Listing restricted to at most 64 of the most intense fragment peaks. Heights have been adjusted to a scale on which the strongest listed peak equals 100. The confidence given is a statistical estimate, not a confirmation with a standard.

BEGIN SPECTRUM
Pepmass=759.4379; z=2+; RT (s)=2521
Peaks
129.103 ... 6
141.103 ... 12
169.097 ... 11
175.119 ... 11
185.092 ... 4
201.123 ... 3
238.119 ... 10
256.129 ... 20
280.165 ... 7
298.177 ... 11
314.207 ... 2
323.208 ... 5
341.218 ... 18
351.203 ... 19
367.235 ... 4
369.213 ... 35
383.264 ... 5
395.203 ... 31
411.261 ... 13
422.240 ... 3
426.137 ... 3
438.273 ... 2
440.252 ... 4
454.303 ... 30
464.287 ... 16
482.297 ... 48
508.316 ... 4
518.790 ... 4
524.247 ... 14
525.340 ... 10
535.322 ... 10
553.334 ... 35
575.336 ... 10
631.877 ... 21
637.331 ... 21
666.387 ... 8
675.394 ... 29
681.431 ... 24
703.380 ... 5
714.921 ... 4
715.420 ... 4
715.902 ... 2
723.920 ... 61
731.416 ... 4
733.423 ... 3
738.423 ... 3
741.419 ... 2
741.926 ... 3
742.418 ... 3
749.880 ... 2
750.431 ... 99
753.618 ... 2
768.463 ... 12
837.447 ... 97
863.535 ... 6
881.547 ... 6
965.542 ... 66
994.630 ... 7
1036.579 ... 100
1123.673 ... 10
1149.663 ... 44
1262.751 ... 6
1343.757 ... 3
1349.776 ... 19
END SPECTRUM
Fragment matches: y1 +R 175.119 | y3 +GY 395.203 | y4 +E 524.247 | y5 +L 637.331 | y7 +SI 837.447 | y8 +K 965.542 | y9 +A 1036.579 | y9 2+ 518.790 | y10 +L 1149.663 | y10 2+ 575.336 | y11 +L 1262.751 | y11 2+ 631.877 | y12 +S 1349.776 | y12 2+ 675.394 | y13 2+ +P 723.920 | b2 +AP 169.097 | b3 +S 256.129 | b4 +L 369.213 | b5 +L 482.297 | b6 +A 553.334 | b7 +K 681.431 | b7 2+ 341.218 | b8 +S 768.463 | b9 +I 881.547 | b10 +L 994.630 | b11 +E 1123.673 | b13 +GY 1343.757 | y12-H2O 2+ 666.387 | y13-H2O 2+ 714.921 | b3-H2O 238.119 | b4-H2O 351.203 | b5-H2O 464.287 | b6-H2O 535.322 | b9-H2O 863.535 | a2 141.103 | a5 454.303 | a6 525.340 | precursor-H2O 2+ 750.431 | int PS 185.092 | int SL 201.123 | int PSL-H2O 280.165 | int PSL 298.177 | int SLL 314.207 | int PSLL 411.261 | y13-H2O 2+ M+1 715.420
Putative peptide: APSLLAKSILEGYR
Conf.: 99%
Lower-ranked matches: none
PTMs: none | Elemental formula: C69H116N18O20 | Explained intensity: 94% | Bonds covered: 12 of 13 | Order not fixed by the main ion series: G12-Y13

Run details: Conditions of this sample: run type: standard. Fragmentation type: HCD. No biological sample was used; the peptides were synthesised.